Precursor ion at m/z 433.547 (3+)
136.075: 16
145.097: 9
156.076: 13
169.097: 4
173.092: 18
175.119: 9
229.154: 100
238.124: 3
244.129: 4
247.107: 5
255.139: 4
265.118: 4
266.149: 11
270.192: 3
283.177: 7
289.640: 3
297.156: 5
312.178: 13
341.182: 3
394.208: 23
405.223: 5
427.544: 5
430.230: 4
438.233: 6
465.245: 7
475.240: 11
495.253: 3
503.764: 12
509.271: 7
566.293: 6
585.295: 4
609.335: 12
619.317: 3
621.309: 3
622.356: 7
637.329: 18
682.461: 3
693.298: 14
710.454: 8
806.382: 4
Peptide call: EYFRDLYHR
Assignment confidence: firm
Modified residues: none
Molecular formula: C60H83N17O16
Theoretical neutral mass: 1297.6204 Da
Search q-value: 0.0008
Organism: Homo sapiens
Order taken from the database: R4-L6
Assignments: 136.075 = imm(Y); 175.119 = y1; 238.124 = y3++; 265.118 = a2; 289.640 = b4-H2O++; 312.178 = y2; 427.544 = precursor-H2O+++; 430.230 = y6++; 475.240 = y3; 495.253 = y7-NH3++; 503.764 = y7++; 585.295 = y8++; 693.298 = b5-H2O; 806.382 = b6-H2O

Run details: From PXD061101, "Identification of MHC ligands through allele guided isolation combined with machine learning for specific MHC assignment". The sample material stems from Homo sapiens. Sample conditions: strain: LP-1; material: cell line MHC class I immunopeptides; extract: sequential acetonitrile elution (mix). Digestion enzyme: none used. Fragmentation by HCD; spectra measured on Q Exactive.